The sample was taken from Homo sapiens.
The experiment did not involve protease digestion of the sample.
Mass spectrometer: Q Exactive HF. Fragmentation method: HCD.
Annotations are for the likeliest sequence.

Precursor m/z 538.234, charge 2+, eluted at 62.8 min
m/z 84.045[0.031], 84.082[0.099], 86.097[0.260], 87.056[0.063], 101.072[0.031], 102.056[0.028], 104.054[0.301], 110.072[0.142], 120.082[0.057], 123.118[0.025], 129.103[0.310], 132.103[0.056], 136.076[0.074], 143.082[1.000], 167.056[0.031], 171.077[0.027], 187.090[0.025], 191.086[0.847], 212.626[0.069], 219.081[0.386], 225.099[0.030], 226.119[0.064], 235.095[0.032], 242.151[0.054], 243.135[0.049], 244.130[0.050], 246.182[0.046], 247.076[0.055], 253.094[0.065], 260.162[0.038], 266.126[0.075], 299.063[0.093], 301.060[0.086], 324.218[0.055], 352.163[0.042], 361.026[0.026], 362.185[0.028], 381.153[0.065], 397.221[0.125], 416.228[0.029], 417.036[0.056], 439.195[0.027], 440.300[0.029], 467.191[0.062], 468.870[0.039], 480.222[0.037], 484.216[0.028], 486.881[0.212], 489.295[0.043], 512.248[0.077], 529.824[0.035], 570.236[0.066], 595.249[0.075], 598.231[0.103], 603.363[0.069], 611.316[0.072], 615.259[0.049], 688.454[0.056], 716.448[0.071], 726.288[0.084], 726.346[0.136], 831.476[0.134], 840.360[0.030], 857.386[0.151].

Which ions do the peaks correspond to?
132.103 -> y1 +I; 260.162 -> y2 +Q; 397.221 -> y3 +H; 512.248 -> y4 +D; 611.316 -> y5 +V; 726.346 -> y6 +D; 857.386 -> y7 +M; 219.081 -> b2 +SM; 242.151 -> y2-H2O; 243.135 -> y2-NH3; 840.360 -> y7-NH3; 191.086 -> a2; 352.163 -> internal VDH; 381.153 -> internal DHQ; 467.191 -> internal DVDH; 480.222 -> internal VDHQ; 84.045 -> immonium Q-NH3; 86.097 -> immonium L/I; 101.072 -> immonium Q; 104.054 -> immonium M; 110.072 -> immonium H

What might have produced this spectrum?
SMMDVDHQI [99%]
Apparently also in the isolation window: RLAVYIDKV (2+, m/z 538.83): 246.182 -> y2; 440.300 -> b4; 603.363 -> b5; 716.448 -> b6; 831.476 -> b7